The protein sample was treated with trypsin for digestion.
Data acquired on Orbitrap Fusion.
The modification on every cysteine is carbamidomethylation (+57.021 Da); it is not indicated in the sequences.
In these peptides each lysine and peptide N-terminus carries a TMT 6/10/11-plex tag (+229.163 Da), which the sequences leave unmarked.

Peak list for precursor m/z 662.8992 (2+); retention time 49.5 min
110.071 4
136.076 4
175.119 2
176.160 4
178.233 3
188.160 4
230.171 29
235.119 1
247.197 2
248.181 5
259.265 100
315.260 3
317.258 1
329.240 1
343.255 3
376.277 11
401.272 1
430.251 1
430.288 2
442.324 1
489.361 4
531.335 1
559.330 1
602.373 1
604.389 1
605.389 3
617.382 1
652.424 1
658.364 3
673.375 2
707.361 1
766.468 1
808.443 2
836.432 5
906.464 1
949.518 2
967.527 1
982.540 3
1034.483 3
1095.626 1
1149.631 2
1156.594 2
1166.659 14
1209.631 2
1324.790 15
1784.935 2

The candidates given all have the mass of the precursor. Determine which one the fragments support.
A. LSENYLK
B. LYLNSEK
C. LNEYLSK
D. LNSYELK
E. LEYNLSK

A. How many b and y ions match? 11 for A, 4 for B, 4 for C, 6 for D and 4 for E.

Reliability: secure, 99%
Assigned peaks:
376.277,y1
489.361,y2
652.424,y3
766.468,y4
982.540,y6
343.255,b1
430.288,b2
559.330,b3
673.375,b4
836.432,b5
949.518,b6
315.260,a1
531.335,a3
808.443,a5
1324.790,precursor
136.076,immonium Y
230.171,intact tag